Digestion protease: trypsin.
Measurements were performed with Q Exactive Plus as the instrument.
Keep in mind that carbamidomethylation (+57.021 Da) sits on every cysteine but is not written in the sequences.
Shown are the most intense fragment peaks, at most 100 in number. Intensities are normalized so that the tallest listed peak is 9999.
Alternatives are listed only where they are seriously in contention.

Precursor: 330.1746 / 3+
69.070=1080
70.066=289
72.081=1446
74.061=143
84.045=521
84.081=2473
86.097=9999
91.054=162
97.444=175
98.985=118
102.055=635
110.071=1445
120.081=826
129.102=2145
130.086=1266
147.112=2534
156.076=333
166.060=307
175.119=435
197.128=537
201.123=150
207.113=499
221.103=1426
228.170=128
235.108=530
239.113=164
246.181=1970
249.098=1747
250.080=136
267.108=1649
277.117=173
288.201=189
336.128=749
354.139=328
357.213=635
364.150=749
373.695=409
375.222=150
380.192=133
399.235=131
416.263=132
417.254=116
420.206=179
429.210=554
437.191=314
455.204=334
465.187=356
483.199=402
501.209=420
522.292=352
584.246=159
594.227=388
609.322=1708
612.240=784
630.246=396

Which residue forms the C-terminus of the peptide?
The residue is lysine (K).

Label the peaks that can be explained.
72.081 = imm(V); 74.061 = y1²⁺; 84.045 = imm(E-H2O); 84.081 = imm(K-NH3); 86.097 = imm(L/I); 102.055 = imm(E); 110.071 = imm(H); 120.081 = imm(F); 129.102 = y1-H2O; 130.086 = y1-NH3; 147.112 = y1; 207.113 = internal SF-CO; 228.170 = y2-H2O; 235.108 = internal SF; 239.113 = internal EH-CO; 246.181 = y2; 249.098 = internal EH-H2O; 267.108 = internal EH; 277.117 = internal FE; 336.128 = internal EHS-H2O; 354.139 = internal EHS; 357.213 = y3-H2O; 364.150 = internal SFE; 373.695 = y6²⁺; 375.222 = y3; 380.192 = b3; 429.210 = y7-H2O²⁺; 501.209 = internal EHSF; 522.292 = y4; 609.322 = y5

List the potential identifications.
IEHSFEVK - 0.99

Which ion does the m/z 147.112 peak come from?
The signal at m/z 147.112 corresponds to y1, namely the last residue (K), charge 1+.